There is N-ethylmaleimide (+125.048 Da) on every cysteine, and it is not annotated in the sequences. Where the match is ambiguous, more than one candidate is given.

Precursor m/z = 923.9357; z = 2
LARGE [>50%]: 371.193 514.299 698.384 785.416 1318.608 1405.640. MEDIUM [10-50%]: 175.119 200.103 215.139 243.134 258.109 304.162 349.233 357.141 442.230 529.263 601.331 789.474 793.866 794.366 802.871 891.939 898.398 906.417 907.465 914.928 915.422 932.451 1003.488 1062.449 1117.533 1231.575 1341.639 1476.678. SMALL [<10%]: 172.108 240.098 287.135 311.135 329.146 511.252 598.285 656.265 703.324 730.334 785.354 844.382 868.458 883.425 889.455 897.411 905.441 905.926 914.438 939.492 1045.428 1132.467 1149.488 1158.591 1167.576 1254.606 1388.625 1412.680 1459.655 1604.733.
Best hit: IEQASSNNAM(+15.99)SPSPIER [99%]
Molecular formula: C74H123N23O30S
Theoretical neutral mass: 1845.8527 Da
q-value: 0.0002
Protein's organism: Drosophila melanogaster
Measured neutral mass: 1845.857 Da
Residues whose order the peaks leave open: I1-E2, P14-I15
Assignments:
  172.11 int(QA-CO)
  175.12 y1
  200.10 int(QA)
  215.14 a2
  240.10 int(EQ-H2O)
  243.13 b2
  258.11 int(EQ)
  287.14 y2-NH3
  304.16 y2
  311.14 int(EQA-H2O)
  329.15 int(EQA)
  371.19 b3
  442.23 b4
  511.25 b5-H2O
  514.30 y4
  529.26 b5
  598.29 b6-H2O
  601.33 y5
  698.38 y6
  703.32 y13++
  730.33 b7
  785.42 y7
  793.87 y15-H2O++
  794.37 y15-NH3++
  802.87 y15++
  844.38 b8
  868.46 y8-CH4SO
  891.94 p-CH4SO++
  897.41 b9-H2O
  898.40 b9-NH3
  914.44 y8-H2O
  914.93 p-H2O++
  915.42 b9
  932.45 y8
  939.49 y9-CH4SO
  1003.49 y9
  1045.43 b10-NH3
  1062.45 b10
  1117.53 y10
  1132.47 b11-NH3
  1149.49 b11
  1167.58 y11-CH4SO
  1231.58 y11
  1254.61 y12-CH4SO
  1318.61 y12
  1341.64 y13-CH4SO
  1388.63 y13-NH3
  1405.64 y13
  1412.68 y14-CH4SO
  1459.66 y14-NH3
  1476.68 y14
  1604.73 y15

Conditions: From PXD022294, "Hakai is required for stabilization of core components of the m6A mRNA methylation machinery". The sample comes from Drosophila melanogaster. Experimental condition: strain: S2R+; material: cells; silac mix: Hakai knockdown (heavy) vs lacZ control knockdown (light), forward. Peptides were generated by digestion with trypsin. The instrument was Q Exactive Plus, and the fragmentation method was HCD.